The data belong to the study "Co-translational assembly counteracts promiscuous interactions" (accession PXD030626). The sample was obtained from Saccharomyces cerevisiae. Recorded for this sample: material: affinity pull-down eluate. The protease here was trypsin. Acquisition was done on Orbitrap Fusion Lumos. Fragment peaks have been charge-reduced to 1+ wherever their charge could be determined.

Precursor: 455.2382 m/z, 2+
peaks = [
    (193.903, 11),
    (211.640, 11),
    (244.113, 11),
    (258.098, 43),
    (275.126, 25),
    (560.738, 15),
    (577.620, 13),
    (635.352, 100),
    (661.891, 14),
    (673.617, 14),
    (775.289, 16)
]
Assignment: HHPLYSR, possible, 60% / something unlisted, possible, 40%
Measured neutral mass: 908.462 Da
Assigned peaks: 635.352 y(5)+ | 275.126 b(2)+